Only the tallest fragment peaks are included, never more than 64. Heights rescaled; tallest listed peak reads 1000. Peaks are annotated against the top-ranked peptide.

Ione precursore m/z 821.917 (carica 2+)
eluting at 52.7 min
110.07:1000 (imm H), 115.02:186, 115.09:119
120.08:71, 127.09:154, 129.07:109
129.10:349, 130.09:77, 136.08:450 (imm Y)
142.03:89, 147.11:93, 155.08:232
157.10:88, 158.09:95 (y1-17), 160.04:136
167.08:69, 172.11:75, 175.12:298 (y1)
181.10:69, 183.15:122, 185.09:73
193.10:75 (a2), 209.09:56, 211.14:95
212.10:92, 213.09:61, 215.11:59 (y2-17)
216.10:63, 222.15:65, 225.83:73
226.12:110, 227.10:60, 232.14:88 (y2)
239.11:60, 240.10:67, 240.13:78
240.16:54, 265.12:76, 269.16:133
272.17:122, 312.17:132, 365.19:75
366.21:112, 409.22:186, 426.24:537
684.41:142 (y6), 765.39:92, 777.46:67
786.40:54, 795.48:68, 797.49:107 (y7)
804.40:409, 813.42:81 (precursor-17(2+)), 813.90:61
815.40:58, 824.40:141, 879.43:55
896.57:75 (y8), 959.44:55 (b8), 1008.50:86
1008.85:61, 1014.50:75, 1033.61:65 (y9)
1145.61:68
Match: GYQC[Carbamidomethyl]THVLPILEGR [0.75]
Measured neutral mass: 1641.819 Da

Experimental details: Species: Homo sapiens. Recorded for this sample: strain: Expi293F; material: purified recombinant PBAF complex bound to acetylated nucleosome; treatment: DSS cross-linking with ADP-BeF3. Cleavage enzyme: trypsin. Acquisition: HCD on Q Exactive.